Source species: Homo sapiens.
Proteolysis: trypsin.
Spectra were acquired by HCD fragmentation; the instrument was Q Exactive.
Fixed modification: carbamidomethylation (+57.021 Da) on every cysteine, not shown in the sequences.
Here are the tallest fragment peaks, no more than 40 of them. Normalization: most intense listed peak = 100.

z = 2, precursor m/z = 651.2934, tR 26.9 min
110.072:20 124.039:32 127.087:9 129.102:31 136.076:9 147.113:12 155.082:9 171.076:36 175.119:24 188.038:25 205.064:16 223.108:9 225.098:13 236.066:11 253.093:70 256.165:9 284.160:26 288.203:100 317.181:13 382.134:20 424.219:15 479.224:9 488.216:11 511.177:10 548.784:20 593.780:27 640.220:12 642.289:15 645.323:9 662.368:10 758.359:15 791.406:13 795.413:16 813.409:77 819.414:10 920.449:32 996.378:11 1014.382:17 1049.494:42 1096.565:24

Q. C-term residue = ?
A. Arginine, i.e. R.

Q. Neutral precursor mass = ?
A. 1300.572 Da, where the mass equals 2 times (m/z − 1.00728).

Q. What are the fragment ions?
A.
* 110.072 = imm(H)
* 175.119 = y1
* 225.098 = a2
* 236.066 = b2-NH3
* 253.093 = b2
* 288.203 = y2
* 382.134 = b3
* 511.177 = b4
* 593.780 = y9(2+)
* 640.220 = b5
* 642.289 = precursor-H2O(2+)
* 662.368 = y5
* 791.406 = y6
* 920.449 = y7
* 996.378 = b8-H2O
* 1014.382 = b8
* 1049.494 = y8

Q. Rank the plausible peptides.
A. N[Deamidated]HEEEMKDLR (firm)

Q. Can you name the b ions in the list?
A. b2, b3, b4, b5 and b8.